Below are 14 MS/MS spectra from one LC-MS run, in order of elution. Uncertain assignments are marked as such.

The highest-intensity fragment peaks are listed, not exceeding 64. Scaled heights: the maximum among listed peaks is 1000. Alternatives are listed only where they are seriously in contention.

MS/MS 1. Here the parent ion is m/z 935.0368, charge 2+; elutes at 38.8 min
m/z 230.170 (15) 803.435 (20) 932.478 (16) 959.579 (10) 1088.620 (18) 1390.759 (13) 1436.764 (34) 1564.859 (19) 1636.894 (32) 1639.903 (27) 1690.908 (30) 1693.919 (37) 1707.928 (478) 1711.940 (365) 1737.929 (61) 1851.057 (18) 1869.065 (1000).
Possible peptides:
#1 [+304.2071]-AK[+304.2071]EEGSWK[+304.2071] with a sodium ion in place of a proton (+21.982 Da) (unlocalised): 40%
Peak annotations:
ion	m/z
y5	932.478
b4	1088.620
parent	1869.065

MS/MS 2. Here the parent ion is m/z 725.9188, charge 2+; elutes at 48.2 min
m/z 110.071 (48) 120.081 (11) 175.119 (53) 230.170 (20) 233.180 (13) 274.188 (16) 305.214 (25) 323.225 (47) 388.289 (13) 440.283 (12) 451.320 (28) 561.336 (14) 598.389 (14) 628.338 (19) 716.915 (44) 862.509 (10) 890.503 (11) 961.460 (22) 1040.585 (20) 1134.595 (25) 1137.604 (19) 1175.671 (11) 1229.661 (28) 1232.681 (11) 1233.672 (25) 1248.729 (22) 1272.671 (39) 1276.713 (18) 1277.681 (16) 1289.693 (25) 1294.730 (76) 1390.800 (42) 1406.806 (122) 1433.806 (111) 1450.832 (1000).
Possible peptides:
#1 [+304.2071]-HALLETALTR plus a sodium ion in place of a proton (+21.982 Da), site not determined: 40%
#2 [+304.2071]-ISSRNLEATR: 15%
Peak annotations (top candidate):
ion	m/z
immonium H	110.071
y1	175.119
intact tag	305.214
y5	561.336
parent-H2O^2	716.915
a5	862.509
b5	890.503
b8	1175.671
a9	1248.729
b9	1276.713
parent	1450.832

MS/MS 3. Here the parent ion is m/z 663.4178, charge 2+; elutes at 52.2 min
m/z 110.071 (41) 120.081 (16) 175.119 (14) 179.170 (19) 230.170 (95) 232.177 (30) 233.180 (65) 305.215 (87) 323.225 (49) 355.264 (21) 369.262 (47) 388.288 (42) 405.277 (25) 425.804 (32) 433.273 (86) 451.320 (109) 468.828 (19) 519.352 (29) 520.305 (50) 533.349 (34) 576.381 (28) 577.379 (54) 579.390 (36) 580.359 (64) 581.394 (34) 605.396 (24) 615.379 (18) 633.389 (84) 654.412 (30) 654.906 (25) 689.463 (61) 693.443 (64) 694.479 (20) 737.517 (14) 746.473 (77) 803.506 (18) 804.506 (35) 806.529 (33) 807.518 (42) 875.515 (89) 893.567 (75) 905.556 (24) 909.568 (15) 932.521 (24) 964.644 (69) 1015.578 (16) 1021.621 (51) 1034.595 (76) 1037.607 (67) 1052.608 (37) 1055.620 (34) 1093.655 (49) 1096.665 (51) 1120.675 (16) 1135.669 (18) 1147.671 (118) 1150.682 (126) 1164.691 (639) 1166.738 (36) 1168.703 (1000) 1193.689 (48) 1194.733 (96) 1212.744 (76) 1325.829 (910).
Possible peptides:
#1 [+304.2071]-AGSLLEK[+304.2071]: 95%
Organism: Rattus norvegicus
Peak annotations:
ion	m/z
intact tag	305.215
a2	405.277
b2	433.273
y1	451.320
b3	520.305
y2	580.359
a4	605.396
b4-H2O	615.379
b4	633.389
parent-H2O^2	654.412
parent-NH3^2	654.906
y3	693.443
b5	746.473
y4	806.529
b6	875.515
y5	893.567
parent	1325.829

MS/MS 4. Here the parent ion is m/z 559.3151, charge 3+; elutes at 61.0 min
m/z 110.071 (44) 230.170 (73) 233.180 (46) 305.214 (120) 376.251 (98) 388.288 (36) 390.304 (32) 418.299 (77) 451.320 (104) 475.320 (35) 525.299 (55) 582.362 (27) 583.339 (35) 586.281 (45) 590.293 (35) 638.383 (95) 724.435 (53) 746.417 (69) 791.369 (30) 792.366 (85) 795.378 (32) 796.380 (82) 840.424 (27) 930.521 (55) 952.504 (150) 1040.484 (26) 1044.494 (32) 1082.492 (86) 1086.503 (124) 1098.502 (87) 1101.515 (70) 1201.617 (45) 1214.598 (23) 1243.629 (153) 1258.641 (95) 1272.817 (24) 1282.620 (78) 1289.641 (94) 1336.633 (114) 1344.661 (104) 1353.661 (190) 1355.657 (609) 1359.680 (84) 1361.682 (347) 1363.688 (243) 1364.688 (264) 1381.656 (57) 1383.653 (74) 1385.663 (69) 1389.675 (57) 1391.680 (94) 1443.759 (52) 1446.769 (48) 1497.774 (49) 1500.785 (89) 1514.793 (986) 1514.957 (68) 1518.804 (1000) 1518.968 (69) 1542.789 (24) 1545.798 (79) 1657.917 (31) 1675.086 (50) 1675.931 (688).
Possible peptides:
#1 [+304.2071]-LGPGVSDIC[+57.0215]K[+304.2071] with a sodium ion in place of a proton (+21.982 Da); the site is not settled: 35%
Peak annotations:
ion	m/z
intact tag	305.214
a1	390.304
b1	418.299
y1	451.320
b2	475.320
y3	724.435
b7	952.504
y8	1201.617
y9	1258.641
parent	1675.931

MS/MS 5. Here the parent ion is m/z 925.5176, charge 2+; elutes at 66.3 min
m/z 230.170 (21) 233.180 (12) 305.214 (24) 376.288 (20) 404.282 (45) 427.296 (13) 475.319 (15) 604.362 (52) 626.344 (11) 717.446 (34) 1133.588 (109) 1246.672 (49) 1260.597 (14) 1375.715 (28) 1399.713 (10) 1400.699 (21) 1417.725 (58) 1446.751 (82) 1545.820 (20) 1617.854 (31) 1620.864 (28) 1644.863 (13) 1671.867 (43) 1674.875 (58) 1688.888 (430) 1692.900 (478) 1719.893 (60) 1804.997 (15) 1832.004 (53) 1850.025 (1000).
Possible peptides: unidentified

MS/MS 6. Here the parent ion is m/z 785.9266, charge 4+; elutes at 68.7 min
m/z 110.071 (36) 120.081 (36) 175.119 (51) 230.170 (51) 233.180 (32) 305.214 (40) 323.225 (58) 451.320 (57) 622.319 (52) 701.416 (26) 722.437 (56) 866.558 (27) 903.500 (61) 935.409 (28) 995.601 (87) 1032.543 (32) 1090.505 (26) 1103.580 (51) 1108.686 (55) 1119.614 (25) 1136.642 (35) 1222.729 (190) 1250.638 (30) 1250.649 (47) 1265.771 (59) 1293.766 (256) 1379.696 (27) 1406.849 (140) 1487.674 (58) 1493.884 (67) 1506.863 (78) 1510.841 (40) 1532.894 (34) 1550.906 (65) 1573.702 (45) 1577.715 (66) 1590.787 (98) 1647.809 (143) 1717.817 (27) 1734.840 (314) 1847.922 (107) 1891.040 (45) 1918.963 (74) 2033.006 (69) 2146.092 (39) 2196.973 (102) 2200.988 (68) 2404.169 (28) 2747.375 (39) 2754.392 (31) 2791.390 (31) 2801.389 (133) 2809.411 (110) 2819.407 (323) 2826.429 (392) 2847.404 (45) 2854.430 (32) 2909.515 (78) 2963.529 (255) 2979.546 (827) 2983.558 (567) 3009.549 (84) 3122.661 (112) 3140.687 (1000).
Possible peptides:
#1 [+304.2071]-K[+304.2071]ELNEFK[+304.2071]STEMEVHELSR plus a sodium ion in place of a proton (+21.982 Da), site not determined: 40%
Peak annotations:
ion	m/z
immonium H	110.071
immonium F	120.081
y1	175.119
intact tag	305.214
b2	866.558
b9^2	995.601
b5	1222.729
y13	1918.963
y17	2404.169
parent	3140.687

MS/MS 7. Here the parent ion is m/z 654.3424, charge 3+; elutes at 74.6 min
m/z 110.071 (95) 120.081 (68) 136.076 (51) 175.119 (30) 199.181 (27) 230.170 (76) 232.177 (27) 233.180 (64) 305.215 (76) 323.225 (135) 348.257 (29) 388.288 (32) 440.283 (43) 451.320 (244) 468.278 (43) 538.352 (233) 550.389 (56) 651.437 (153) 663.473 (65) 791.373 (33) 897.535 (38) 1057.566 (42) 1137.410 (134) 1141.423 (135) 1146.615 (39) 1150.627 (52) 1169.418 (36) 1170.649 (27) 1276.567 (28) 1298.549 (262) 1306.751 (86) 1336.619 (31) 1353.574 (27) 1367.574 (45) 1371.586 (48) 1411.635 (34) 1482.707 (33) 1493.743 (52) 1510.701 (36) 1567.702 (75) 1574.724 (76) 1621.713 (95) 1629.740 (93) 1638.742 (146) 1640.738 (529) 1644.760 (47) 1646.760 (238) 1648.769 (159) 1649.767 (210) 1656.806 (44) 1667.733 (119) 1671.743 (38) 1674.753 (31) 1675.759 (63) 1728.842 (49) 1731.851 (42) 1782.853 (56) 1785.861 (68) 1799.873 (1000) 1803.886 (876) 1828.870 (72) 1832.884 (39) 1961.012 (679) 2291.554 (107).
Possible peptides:
#1 [+304.2071]-YC[+57.0215]YIC[+57.0215]PDIVK[+304.2071] with a sodium ion in place of a proton (+21.982 Da); the site is not settled: 40%
Peak annotations:
ion	m/z
immonium Y	136.076
intact tag	305.215
a1	440.283
y1	451.320
b1	468.278
y2	550.389
y3	663.473
b3	791.373
y5	897.535
y6	1057.566
y7	1170.649
b7	1298.549
b8	1411.635
a9	1482.707
y9	1493.743
b9	1510.701
parent	1961.012

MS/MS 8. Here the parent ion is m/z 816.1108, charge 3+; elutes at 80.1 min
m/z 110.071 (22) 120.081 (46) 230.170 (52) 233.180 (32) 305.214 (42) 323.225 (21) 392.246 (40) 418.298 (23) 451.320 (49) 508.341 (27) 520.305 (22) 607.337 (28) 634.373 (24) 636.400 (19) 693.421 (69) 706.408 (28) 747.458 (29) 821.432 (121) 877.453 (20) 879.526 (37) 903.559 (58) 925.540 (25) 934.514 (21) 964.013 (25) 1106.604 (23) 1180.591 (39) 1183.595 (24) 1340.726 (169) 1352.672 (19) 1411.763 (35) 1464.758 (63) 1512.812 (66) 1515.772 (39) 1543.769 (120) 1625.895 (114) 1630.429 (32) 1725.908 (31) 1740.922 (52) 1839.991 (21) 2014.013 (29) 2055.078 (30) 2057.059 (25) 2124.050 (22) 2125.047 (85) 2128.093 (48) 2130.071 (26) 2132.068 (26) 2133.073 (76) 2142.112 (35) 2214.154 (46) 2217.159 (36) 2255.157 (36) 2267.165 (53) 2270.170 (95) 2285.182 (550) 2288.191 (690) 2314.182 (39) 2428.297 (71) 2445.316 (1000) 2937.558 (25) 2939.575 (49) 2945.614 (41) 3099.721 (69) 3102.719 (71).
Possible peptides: no reliable match

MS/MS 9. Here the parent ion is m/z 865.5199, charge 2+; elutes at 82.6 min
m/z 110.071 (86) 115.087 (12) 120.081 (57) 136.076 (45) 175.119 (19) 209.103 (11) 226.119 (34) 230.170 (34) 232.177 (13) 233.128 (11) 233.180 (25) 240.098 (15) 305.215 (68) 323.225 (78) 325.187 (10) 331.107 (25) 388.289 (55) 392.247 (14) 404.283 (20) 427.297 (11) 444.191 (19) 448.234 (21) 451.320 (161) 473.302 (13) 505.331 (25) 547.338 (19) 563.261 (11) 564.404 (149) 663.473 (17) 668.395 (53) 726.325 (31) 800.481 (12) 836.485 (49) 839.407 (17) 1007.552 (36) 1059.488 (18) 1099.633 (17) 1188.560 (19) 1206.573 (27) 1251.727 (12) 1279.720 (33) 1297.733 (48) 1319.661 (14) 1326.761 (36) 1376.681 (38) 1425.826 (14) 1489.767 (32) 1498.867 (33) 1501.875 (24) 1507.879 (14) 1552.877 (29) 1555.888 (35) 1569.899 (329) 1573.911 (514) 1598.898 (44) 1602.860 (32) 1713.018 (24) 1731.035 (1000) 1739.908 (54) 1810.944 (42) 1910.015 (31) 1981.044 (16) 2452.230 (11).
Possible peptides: unknown

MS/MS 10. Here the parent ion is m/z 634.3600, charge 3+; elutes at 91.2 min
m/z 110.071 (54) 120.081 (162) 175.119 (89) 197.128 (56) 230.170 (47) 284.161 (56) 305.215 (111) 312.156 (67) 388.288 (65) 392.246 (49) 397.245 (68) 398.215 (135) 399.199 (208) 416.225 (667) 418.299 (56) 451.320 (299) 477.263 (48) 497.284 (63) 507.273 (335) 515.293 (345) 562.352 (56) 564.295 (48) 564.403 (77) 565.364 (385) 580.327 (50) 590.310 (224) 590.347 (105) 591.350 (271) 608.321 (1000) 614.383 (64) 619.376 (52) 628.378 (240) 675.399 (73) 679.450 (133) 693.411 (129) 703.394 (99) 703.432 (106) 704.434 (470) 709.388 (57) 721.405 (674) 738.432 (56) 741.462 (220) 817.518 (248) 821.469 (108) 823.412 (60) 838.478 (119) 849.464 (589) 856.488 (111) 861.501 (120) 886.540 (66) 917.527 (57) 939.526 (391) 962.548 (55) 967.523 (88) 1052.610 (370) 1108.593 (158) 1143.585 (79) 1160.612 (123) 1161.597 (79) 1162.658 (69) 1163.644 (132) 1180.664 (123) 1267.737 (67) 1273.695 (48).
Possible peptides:
#1 [+304.2071]-SDTLQIT[-18.0106]DLLVPGSR: 70%
#2 [+304.2071]-SDTLQITD[-18.0106]LLVPGSR: 15%
Organism: Rattus norvegicus
Peak annotations (top candidate):
ion	m/z
y1	175.119
internal IT[-18.0106]	197.128
intact tag	305.215
internal IT[-18.0106]D	312.156
b1	392.246
y4-H2O	398.215
y4-NH3	399.199
y4	416.225
y5-H2O	497.284
b2	507.273
y5	515.293
a3	580.327
b3-H2O	590.310
b3	608.321
y6	628.378
a4	693.411
b4-H2O	703.394
b4	721.405
y7	741.462
a5	821.469
y8-H2O	838.478
b5	849.464
y8	856.488
y9	939.526
b6	962.548
y10	1052.610
b8-NH3	1143.585
b8	1160.612
y11-H2O	1162.658
y11-NH3	1163.644
y11	1180.664
b9	1273.695

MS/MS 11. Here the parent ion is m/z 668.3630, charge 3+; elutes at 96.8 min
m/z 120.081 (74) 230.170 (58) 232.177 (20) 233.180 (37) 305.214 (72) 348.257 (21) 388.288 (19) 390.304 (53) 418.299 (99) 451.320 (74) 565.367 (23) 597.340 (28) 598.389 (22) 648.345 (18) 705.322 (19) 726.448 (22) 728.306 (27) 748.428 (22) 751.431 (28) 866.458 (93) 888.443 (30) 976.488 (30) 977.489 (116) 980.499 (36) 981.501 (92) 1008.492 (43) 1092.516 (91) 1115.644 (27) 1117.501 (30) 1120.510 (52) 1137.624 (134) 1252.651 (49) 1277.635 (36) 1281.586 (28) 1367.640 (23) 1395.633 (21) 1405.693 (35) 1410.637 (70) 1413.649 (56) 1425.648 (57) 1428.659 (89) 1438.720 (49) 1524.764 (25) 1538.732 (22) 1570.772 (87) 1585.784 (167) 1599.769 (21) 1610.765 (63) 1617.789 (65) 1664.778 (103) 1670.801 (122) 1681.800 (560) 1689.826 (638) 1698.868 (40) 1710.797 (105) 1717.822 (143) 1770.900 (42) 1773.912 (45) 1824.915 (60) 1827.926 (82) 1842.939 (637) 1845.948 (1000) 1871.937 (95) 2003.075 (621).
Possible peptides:
#1 [+304.2071]-IFGEDFIEQFK[+304.2071], carrying a sodium ion in place of a proton (+21.982 Da) at an undetermined site: 40%
Peak annotations:
ion	m/z
immonium F	120.081
intact tag	305.214
a1	390.304
b1	418.299
y1	451.320
b2	565.367
y2	598.389
y3	726.448
b4	751.431
b5	866.458
y6	1137.624
y7	1252.651
b8	1277.635
b9	1405.693
y9	1438.720
y10	1585.784
parent	2003.075

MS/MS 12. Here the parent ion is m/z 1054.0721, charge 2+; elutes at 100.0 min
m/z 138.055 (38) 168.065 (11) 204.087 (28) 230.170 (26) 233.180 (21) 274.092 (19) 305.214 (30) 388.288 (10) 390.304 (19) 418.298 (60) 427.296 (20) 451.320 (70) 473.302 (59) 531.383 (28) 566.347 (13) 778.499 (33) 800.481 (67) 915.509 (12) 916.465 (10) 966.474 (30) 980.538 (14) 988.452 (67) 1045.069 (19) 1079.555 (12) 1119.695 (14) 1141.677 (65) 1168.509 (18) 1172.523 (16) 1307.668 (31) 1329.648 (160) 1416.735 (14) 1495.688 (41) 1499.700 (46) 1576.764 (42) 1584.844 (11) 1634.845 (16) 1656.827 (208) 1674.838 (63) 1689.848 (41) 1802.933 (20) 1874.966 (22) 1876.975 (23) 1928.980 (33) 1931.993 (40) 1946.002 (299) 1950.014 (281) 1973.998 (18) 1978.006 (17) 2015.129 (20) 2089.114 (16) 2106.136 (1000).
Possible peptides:
#1 [+304.2071]-LIC[+57.0215]C[+57.0215]DILDVLDK[+304.2071], carrying a sodium ion in place of a proton (+21.982 Da) at an undetermined site: 90%
Organism: Rattus norvegicus
Peak annotations:
ion	m/z
intact tag	305.214
a1	390.304
b1	418.298
y1	451.320
b2	531.383
y2	566.347
y4	778.499
y5	915.509
b5	966.474
parent-H2O^2	1045.069
b6	1079.555
y7	1141.677
b8	1329.648
y9	1416.735
y10	1576.764
b11	1656.827
y11	1689.848

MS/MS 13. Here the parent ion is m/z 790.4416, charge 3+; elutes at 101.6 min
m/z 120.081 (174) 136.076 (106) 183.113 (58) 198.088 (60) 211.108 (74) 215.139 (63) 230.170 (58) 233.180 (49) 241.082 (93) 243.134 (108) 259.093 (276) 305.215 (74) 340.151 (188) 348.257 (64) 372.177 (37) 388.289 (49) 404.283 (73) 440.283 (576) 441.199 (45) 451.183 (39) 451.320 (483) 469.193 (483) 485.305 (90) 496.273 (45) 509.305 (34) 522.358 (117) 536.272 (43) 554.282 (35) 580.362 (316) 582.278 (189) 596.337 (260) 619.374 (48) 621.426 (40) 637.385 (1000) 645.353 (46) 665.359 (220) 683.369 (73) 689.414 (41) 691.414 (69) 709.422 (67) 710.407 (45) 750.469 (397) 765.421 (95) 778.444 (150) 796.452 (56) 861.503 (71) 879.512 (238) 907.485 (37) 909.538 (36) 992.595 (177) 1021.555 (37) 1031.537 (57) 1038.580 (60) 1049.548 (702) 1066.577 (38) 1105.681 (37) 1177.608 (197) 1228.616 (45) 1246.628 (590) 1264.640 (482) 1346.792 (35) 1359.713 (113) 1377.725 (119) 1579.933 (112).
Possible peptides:
#1 [+304.2071]-Q[-17.0265]VEELYQSLLELGEK[+304.2071]: 60%
#2 [+304.2071]-QVEELYQ[-17.0265]SLLELGEK[+304.2071]: 5%
Peak annotations (top candidate):
ion	m/z
immonium Y	136.076
internal EL-CO	215.139
internal EE-H2O	241.082
internal EL	243.134
internal EE	259.093
intact tag	305.215
internal EEL	372.177
y1	451.320
y2	580.362
y3-H2O	619.374
y3	637.385
y4	750.469
y5-H2O	861.503
y5	879.512
y6	992.595
a6	1021.555
b6-H2O	1031.537
b6	1049.548
y7	1105.681
b7	1177.608
b8-H2O	1246.628
b8	1264.640
b9-H2O	1359.713
b9	1377.725

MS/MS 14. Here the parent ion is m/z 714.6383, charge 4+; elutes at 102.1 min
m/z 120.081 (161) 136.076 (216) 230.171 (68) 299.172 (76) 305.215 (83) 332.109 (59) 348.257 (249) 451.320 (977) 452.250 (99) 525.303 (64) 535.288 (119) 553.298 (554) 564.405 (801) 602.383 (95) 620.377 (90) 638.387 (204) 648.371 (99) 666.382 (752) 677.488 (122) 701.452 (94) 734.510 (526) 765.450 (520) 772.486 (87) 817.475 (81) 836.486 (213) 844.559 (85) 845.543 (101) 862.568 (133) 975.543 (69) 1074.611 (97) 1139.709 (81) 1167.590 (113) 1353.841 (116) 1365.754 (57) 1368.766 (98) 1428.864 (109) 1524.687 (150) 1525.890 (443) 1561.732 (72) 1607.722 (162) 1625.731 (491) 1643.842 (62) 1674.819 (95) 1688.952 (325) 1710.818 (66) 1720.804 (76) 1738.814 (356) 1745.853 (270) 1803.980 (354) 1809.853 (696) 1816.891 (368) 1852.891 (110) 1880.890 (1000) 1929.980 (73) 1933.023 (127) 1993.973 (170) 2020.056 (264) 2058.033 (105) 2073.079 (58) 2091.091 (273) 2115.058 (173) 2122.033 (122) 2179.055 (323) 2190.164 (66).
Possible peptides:
#1 [+304.2071]-M[+15.9949]TLVASEDYGDTLAAIQGLLK[+304.2071] with a sodium ion in place of a proton (+21.982 Da); the site is not settled: 90%
Peak annotations:
ion	m/z
immonium Y	136.076
internal IQG	299.172
intact tag	305.215
internal SED	332.109
y1	451.320
b1	452.250
a2	525.303
b2-H2O	535.288
b2	553.298
y2	564.405
b3-CH4SO	602.383
a3	638.387
b3-H2O	648.371
b3	666.382
y3	677.488
b4-CH4SO	701.452
y4	734.510
b4	765.450
b5-CH4SO	772.486
b5	836.486
y5-NH3	845.543
y5	862.568
b8	1167.590
b11	1524.687
y12	1525.890
b12-CH4SO	1561.732
b12-H2O	1607.722
b12	1625.731
b13-CH4SO	1674.819
y13	1688.952
a13	1710.818
b13-H2O	1720.804
b13	1738.814
b14-CH4SO	1745.853
y14	1803.980
b14	1809.853
b15-CH4SO	1816.891
a15	1852.891
b15	1880.890
b16-CH4SO	1929.980
y15	1933.023
b16	1993.973
y16	2020.056
b17-CH4SO	2058.033
y17-H2O	2073.079
y17	2091.091
b18-CH4SO	2115.058
b17	2122.033
b18	2179.055
y18	2190.164

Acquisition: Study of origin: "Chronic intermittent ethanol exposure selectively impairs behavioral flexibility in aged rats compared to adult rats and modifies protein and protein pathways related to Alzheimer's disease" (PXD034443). Source species: Rattus norvegicus. Recorded for this sample: material: hippocampus; time: aged (70 weeks old at start); tmt mix: ethanol gavage and water gavage rats; fraction: 8. Cleavage enzyme: trypsin. The peptides were measured on Q Exactive HF.